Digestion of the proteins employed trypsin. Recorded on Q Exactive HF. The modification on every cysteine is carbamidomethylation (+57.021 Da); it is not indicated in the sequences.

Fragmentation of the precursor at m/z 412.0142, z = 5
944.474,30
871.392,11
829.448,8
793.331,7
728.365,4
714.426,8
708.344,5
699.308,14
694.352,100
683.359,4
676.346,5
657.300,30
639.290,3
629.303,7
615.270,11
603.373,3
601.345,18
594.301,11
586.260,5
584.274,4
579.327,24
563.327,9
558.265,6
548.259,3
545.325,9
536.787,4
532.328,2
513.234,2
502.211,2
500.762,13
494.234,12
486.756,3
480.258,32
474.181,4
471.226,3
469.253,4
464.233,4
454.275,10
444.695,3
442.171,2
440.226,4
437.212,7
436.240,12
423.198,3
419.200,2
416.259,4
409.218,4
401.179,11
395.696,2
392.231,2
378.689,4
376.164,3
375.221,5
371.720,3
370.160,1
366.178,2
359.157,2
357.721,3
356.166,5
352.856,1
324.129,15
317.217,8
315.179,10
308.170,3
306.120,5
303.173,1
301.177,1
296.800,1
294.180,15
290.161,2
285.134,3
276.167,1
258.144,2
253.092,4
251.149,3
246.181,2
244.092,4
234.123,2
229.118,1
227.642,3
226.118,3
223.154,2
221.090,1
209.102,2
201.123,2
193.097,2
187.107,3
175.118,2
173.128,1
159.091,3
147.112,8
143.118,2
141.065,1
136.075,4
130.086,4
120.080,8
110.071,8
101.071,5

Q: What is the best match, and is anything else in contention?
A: LADHIGYVDKDDIFHAVK [99%]

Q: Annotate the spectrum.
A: {"110.07": "immonium H", "120.08": "immonium F", "130.09": "y1-NH3", "136.08": "immonium Y", "147.11": "y1", "201.12": "y5+++", "227.64": "y4++", "246.18": "y2", "301.18": "y5++", "308.17": "int. HIG", "317.22": "y3", "324.13": "int. ADH", "357.72": "y6++", "359.16": "int. DKD", "366.18": "int. DHI", "409.22": "a4", "419.20": "b4-H2O", "423.20": "int. DHIG", "437.21": "b4", "454.28": "y4", "464.23": "y8-NH3++", "469.25": "int. IFHA", "474.18": "int. DKDD", "536.79": "y9++", "594.30": "y10++", "601.35": "y5", "714.43": "y6", "728.37": "b13++", "829.45": "y7", "944.47": "y8"}

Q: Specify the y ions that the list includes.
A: y1, y2, y3, y4, y5, y6, y7, y8, y9 and y10.

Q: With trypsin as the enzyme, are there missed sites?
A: 1, after K10.

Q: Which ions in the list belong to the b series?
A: b4 and b13.

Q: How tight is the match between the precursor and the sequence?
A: Referenced to the computed m/z of 412.0158, the error is -3.8 ppm.